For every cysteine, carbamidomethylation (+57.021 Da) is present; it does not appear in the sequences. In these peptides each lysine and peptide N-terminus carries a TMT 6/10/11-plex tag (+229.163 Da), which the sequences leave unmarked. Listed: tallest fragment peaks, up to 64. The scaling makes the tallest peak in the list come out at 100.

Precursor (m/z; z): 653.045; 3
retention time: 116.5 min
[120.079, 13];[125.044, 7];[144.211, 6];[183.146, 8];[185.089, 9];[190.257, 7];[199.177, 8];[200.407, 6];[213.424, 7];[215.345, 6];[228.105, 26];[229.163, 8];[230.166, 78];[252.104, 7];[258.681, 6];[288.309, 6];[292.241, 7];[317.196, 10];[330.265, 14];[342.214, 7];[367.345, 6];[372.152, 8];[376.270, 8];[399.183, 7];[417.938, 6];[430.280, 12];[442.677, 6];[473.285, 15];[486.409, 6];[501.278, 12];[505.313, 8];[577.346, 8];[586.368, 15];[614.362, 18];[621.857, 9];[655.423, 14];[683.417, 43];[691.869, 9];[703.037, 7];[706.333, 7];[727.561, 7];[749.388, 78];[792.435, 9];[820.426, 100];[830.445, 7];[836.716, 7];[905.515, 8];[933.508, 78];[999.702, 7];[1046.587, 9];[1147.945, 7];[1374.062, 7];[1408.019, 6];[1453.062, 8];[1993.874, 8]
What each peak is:
376.270: y(1) +K
473.285: y(2) +D[Dehydrated]
586.368: y(3) +L
683.417: y(4) +P
342.214: y(4)^2
317.196: b(1) +S
430.280: b(2) +I
577.346: b(3) +F
749.388: b(5) +GD
820.426: b(6) +A
933.508: b(7) +L
1046.587: b(8) +L
792.435: a(6)
905.515: a(7)
120.079: imm. F
230.166: whole tag
Match: SIFGDALLIDPLD[Dehydrated]K
Probability correct: 90%
Elemental formula: C86[13C]8H151N17[15N]2O25
Calculated monoisotopic mass: 1956.1338 Da
Explained intensity: 60%
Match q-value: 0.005
Protein: 1-phosphatidylinositol 4,5-bisphosphate phosphodiesterase beta-3 (Plcb3, P51432)
Residues: 431-444
Organism: Mus musculus
Residues the ladder does not order: G4-D5, I9-D10

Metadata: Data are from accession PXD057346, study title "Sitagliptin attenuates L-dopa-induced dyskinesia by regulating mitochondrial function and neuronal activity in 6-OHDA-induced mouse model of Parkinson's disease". Source species: Mus musculus. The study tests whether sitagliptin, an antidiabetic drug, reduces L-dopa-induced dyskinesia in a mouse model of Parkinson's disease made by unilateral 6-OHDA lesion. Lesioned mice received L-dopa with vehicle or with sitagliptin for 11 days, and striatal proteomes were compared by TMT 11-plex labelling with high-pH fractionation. The sample: run type: fraction series; material: striatum; mixed conditions: vehicle + L-dopa and sitagliptin + L-dopa; fraction: fraction 11. Cleaved with trypsin. The mass spectrometer used was Orbitrap Exploris 240, with HCD as the fragmentation method.